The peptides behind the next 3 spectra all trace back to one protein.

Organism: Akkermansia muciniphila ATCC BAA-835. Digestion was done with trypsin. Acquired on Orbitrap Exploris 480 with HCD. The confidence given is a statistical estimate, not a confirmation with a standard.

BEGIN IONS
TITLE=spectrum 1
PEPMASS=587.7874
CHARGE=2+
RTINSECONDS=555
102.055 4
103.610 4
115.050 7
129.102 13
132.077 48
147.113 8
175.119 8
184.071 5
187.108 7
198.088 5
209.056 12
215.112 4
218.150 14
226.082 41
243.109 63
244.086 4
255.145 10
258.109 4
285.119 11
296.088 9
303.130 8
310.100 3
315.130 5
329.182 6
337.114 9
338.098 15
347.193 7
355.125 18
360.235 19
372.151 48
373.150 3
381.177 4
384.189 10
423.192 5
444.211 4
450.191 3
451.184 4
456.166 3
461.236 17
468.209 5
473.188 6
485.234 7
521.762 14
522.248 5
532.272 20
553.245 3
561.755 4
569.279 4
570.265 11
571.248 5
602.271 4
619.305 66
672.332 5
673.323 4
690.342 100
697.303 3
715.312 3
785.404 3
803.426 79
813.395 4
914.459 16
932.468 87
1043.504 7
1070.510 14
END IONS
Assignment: NQELASANEAK - almost certain
Fragment annotation: 102.055 [imm E]; 129.102 [y1-H2O+]; 147.113 [y1+]; 215.112 [a2+]; 218.150 [y2+]; 226.082 [b2-NH3+]; 243.109 [b2+]; 258.109 [int(QE)]; 315.130 [int(ANE)]; 329.182 [y3-H2O+]; 347.193 [y3+]; 355.125 [b3-NH3+]; 372.151 [b3+]; 444.211 [y4-NH3+]; 461.236 [y4+]; 468.209 [b4-NH3+]; 485.234 [b4+]; 521.762 [y10-H2O++]; 532.272 [y5+]; 619.305 [y6+]; 672.332 [y7-H2O+]; 690.342 [y7+]; 803.426 [y8+]; 914.459 [y9-H2O+]; 932.468 [y9+]; 1043.504 [y10-NH3+]

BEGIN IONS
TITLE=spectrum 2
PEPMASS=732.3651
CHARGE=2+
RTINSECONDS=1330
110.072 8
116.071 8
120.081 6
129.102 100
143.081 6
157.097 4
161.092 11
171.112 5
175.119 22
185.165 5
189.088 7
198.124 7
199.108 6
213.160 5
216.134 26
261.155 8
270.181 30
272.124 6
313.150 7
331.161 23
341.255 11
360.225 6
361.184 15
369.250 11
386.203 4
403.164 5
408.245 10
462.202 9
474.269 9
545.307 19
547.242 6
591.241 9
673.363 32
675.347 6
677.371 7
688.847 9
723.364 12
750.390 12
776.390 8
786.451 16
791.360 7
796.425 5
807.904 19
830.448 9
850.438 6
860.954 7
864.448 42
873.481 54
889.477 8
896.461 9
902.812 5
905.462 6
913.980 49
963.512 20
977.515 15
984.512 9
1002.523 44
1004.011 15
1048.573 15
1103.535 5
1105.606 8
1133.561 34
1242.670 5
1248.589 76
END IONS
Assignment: SKDMESIQAIADR - almost certain
Fragment annotation: 175.119 [y1+]; 198.124 [b2-H2O+]; 199.108 [b2-NH3+]; 216.134 [b2+]; 313.150 [b3-H2O+]; 331.161 [b3+]; 361.184 [y3+]; 462.202 [b4+]; 474.269 [y4+]; 545.307 [y5+]; 591.241 [b5+]; 673.363 [y6+]; 688.847 [y12++]; 723.364 [prec-H2O++]; 786.451 [y7+]; 791.360 [b7+]; 873.481 [y8+]; 984.512 [y9-H2O+]; 1002.523 [y9+]; 1103.535 [b10+]; 1133.561 [y10+]; 1248.589 [y11+]

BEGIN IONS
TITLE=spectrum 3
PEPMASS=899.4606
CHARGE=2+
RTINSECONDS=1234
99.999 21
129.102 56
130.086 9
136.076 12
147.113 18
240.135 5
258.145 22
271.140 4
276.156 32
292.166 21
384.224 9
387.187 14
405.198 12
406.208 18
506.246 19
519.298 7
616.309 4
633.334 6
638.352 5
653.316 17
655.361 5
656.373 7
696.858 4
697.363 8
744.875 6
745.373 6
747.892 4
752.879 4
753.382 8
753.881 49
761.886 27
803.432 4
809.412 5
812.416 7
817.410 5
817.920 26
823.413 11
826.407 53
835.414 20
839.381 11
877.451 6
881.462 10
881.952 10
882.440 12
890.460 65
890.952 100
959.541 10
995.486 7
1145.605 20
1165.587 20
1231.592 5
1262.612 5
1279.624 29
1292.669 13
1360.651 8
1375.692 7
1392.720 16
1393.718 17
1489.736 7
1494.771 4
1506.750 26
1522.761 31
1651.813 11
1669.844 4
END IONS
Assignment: YKNLNGLRGEFTEEK - almost certain
Fragment annotation: 129.102 [y1-H2O+]; 130.086 [y1-NH3+]; 136.076 [imm Y]; 147.113 [y1+]; 258.145 [y2-H2O+]; 276.156 [y2+]; 292.166 [b2+]; 387.187 [y3-H2O+]; 405.198 [y3+]; 406.208 [b3+]; 506.246 [y4+]; 519.298 [b4+]; 616.309 [b5-NH3+]; 633.334 [b5+]; 653.316 [y5+]; 696.858 [y12++]; 697.363 [b12++]; 744.875 [y13-H2O++]; 745.373 [y13-NH3++]; 752.879 [b13-H2O++]; 753.382 [b13-NH3++]; 753.881 [y13++]; 761.886 [b13++]; 803.432 [b7+]; 809.412 [y14-NH3++]; 817.410 [b14-H2O++]; 817.920 [y14++]; 826.407 [b14++]; 839.381 [y7+]; 890.460 [prec-H2O++]; 890.952 [prec-NH3++]; 959.541 [b8+]; 995.486 [y8+]; 1145.605 [b10+]; 1165.587 [y10+]; 1262.612 [y11-NH3+]; 1279.624 [y11+]; 1292.669 [b11+]; 1392.720 [y12+]; 1393.718 [b12+]; 1489.736 [y13-NH3+]; 1494.771 [a13+]; 1506.750 [y13+]; 1522.761 [b13+]; 1651.813 [b14+]

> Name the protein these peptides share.
Uncharacterized protein (Amuc_1229, B2URG9).

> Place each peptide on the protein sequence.
YKNLNGLRGEFTEEK (39-53), NQELASANEAK (84-94), SKDMESIQAIADR (112-124).

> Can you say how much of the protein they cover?
39 of 258 residues, which is 15%.